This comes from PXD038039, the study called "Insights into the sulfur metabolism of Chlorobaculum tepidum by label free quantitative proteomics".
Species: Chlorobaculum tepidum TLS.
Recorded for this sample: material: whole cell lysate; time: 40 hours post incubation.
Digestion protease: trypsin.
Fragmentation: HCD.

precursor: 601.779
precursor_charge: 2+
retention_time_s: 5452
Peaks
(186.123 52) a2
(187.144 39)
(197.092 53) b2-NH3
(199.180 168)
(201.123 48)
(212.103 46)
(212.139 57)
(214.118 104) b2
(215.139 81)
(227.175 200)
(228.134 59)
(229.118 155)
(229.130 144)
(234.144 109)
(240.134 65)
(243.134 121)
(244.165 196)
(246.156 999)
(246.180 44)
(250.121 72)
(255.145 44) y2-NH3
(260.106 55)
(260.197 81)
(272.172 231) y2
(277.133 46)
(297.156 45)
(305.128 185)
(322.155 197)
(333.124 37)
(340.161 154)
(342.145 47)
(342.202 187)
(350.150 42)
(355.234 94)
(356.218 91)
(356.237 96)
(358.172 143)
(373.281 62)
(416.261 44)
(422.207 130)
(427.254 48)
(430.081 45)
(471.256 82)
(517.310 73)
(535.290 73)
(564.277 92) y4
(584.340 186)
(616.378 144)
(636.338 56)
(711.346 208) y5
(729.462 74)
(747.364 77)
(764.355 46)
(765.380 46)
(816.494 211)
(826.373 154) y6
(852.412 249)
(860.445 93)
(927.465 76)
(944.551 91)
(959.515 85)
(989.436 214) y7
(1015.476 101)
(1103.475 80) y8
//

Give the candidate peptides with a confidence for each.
{"VNYDFYEPR": "99%"}

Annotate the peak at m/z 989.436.
The peak at m/z 989.436 is assigned to y7, which represents the last 7 residues (YDFYEPR), charge 1+.

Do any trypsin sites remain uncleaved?
Missed cleavages: none.

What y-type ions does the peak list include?
y2, y4, y5, y6, y7 and y8.